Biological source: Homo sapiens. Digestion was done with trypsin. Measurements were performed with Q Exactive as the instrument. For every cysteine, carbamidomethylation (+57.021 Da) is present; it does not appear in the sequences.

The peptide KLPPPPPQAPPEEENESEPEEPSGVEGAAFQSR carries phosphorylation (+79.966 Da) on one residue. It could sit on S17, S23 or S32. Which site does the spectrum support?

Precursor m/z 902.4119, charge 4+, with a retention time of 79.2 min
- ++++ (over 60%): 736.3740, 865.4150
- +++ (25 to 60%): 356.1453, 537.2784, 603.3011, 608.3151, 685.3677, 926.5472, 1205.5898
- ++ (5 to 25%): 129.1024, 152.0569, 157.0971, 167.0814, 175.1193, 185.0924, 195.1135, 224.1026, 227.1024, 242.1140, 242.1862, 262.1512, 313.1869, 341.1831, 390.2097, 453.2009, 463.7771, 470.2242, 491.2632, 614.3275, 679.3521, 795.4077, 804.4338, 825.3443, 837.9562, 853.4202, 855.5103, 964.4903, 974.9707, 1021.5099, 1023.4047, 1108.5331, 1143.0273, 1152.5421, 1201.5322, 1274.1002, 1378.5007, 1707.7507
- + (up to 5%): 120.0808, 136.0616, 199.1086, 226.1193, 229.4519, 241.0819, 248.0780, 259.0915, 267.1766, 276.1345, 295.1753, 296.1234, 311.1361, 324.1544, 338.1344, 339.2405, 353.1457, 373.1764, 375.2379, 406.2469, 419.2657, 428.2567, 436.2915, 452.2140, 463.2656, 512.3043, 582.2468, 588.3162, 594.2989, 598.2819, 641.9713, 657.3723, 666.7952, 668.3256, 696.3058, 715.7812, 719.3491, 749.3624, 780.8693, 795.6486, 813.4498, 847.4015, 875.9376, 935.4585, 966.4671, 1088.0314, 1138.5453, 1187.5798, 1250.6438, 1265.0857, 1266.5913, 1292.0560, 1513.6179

Position of the modification: S17. Written out: KLPPPPPQAPPEEENES[+79.9663]EPEEPSGVEGAAFQSR. y12^2 at 603.3011, y11 at 1108.5331 and y12 at 1205.5898 can be explained by S17 but not by S23. Evidence: y4 at 537.2784, y7 at 736.3740 and y8 at 865.4150. Fits S17. Does not fit S32.

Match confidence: very strong
Peak annotations:
- y7, 736.37
- y8, 865.42
- b9, 926.55
- y4, 537.28
- y5, 608.32
- y12, 1205.59
- y12^2, 603.30
- internal PEE, 356.15
- y10, 1021.51
- internal GV-CO, 129.10
- b18-H3PO4^2, 974.97
- b21-H3PO4^2, 1152.54
- y6, 679.35
- y3, 390.21
- internal PSG-H2O, 224.10
- y11, 1108.53
- internal PE, 227.10
- internal PSG, 242.11
- internal PSGVE, 470.22
- b8, 855.51
- b9^2, 463.78
- y2, 262.15
- internal PPPQA, 491.26
- b21^2, 1201.53
- internal PSGV, 341.18
- internal GV, 157.10
- b2, 242.19
- internal PPPPPQ, 614.33
- internal PPEE, 453.20
- y9, 964.49
- y1, 175.12
- internal PS, 185.09
- internal PP, 195.11
- internal PS-H2O, 167.08
- b32-H2O^2, 1707.75
- y8-H2O, 847.40
- y15^2, 780.87
- internal PPPPQA, 588.32
- y12-H2O, 1187.58
- b8^2, 428.26
- internal PE-CO, 199.11
- internal PQ, 226.12
- b5^2, 267.18
- internal FQ, 276.13
- y24-H3PO4^2, 1292.06
- b16^2, 875.94
- internal PEE-H2O, 338.13
- b4-NH3, 419.27
- b3, 339.24
- b10^2, 512.30
- y12-H2O^2, 594.30
- immonium F, 120.08
- y7-NH3, 719.35
- internal EE, 259.09
- internal EE-H2O, 241.08
- internal PPE, 324.15
- b4, 436.29